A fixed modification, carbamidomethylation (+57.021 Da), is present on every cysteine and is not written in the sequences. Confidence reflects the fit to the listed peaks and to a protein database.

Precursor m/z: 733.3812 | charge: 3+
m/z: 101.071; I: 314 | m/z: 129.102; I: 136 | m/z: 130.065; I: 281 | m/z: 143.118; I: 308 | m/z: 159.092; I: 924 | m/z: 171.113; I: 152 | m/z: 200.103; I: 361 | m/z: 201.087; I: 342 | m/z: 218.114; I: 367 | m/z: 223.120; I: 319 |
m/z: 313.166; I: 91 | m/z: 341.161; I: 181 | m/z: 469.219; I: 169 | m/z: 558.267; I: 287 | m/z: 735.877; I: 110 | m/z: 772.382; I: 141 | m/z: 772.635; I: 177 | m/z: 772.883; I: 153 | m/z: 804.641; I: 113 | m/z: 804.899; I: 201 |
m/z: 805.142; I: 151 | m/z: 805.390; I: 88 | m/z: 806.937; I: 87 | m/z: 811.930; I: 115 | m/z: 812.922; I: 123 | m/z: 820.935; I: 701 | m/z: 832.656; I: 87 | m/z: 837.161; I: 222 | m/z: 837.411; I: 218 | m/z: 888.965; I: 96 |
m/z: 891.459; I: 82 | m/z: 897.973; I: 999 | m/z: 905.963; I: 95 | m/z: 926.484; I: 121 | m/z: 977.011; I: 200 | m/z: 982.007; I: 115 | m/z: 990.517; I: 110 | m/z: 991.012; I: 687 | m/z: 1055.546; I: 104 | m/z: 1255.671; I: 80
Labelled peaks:
218.114: y2
558.267: y5
772.382: y14++
171.113: b2
1055.546: b10
820.935: b16++
897.973: b18++
991.012: b19++
200.103: y2-H2O
201.087: y2-NH3
811.930: b16-H2O++
888.965: b18-H2O++
982.007: b19-H2O++
143.118: a2
341.161: int(PGW)
469.219: int(PGWQ)
101.071: imm. Q
159.092: imm. W
772.883: y14++ iso1
Best hit: GLSQGLVDREKGLSAEPGWQA, good, 90%
Mass error: +4.1 ppm
Share of listed intensity explained: 68%
Source protein: Chromogranin-A (CHGA, P10645)
Species: Homo sapiens

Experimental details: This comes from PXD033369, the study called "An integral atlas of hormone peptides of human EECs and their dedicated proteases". Material from Homo sapiens was analysed. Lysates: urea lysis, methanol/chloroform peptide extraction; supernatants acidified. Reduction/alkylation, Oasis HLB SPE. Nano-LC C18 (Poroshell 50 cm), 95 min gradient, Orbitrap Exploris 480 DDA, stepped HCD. Protease digestion: not performed. The experiment used Orbitrap Exploris 480 as its mass spectrometer.